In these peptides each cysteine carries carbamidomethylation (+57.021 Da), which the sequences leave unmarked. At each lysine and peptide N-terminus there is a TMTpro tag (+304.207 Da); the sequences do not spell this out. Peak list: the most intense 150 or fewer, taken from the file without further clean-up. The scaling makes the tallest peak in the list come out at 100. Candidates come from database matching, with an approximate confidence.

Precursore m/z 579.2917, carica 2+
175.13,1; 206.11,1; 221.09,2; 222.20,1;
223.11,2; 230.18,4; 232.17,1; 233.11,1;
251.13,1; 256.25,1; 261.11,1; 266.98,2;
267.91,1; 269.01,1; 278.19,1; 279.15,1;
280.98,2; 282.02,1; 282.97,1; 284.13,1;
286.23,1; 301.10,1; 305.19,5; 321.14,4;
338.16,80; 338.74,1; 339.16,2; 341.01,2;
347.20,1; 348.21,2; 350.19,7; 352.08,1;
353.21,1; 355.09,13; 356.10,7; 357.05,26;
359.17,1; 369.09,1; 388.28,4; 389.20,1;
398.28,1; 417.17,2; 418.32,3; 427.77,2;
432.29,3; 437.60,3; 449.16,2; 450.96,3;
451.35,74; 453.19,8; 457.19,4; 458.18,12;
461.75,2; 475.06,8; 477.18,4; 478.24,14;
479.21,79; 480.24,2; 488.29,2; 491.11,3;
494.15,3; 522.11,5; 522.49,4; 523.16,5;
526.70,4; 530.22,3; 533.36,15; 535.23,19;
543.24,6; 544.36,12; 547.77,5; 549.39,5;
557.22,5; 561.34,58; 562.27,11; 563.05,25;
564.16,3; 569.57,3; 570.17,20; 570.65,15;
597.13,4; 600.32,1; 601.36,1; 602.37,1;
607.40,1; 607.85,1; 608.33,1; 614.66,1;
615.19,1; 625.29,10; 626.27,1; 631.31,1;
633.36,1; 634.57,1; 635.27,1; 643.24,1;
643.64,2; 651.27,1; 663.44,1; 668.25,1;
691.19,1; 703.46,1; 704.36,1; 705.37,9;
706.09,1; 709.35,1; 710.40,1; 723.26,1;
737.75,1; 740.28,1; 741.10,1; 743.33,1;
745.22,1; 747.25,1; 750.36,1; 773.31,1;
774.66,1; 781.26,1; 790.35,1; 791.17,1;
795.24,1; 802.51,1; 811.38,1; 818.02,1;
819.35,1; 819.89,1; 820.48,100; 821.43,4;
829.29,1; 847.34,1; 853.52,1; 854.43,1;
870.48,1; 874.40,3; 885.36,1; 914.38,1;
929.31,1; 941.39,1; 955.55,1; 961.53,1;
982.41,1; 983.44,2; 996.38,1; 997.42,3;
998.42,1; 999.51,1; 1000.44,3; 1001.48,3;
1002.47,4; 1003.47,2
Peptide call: IDGDDYR, high
Modifications: only the fixed ones; Chemical formula: C43[13C]7H77N11[15N]2O18; Calculated monoisotopic mass: 1156.5685 Da; Error: +0.3 ppm; Share of listed intensity explained: 31%; Bond coverage: 5 of 6; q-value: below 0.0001; Neutral mass: 1156.569 Da
Peak labels: 338.16 -> y(2), 453.19 -> y(3), 625.29 -> y(5), 418.32 -> b(1), 533.36 -> b(2), 705.37 -> b(4), 820.48 -> b(5), 983.44 -> b(6), 321.14 -> y(2)-NH3, 570.17 -> precursor-H2O²⁺, 626.27 -> y(5) M+1, 821.43 -> b(5) M+1

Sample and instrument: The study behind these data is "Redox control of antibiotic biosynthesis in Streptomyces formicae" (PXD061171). Organism of origin: Streptomyces formicae. Conditions of this sample: material: whole-cell biomass; medium: SFM agar; time: 5 days growth. The protein sample was treated with trypsin for digestion. Fragmentation by CID; spectra measured on Orbitrap Eclipse. The fragment scans are low resolution (about ±0.5 m/z).